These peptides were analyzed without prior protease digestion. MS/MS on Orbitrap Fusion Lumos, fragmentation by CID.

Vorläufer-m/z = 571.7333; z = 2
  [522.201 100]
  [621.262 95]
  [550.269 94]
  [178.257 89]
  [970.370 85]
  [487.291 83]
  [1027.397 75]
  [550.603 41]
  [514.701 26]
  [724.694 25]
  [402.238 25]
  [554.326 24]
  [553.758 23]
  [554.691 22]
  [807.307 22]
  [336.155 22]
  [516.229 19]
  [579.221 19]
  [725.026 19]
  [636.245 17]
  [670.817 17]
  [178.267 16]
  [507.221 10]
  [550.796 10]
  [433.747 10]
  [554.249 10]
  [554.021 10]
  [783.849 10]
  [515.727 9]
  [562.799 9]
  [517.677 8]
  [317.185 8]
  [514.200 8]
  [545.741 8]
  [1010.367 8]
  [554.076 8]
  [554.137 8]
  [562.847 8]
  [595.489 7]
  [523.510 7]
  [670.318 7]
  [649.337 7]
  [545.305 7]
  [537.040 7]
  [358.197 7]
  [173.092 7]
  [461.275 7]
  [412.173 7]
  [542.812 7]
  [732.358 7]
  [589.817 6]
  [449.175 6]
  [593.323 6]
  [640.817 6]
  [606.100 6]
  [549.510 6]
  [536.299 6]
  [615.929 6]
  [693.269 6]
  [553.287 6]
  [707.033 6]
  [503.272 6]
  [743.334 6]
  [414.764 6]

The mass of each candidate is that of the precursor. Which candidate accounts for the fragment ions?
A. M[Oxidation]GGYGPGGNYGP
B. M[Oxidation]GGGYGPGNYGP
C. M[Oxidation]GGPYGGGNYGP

C
Matched b and y ions by option: 9 for A, 8 for B and 11 for C.

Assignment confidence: 99%
What each peak is:
173.092: y2
336.155: y3
507.221: y5
522.201: b5
579.221: b6
621.262: y7
636.245: b7
693.269: b8
807.307: b9
970.370: b10
1010.367: b11-NH3
1027.397: b11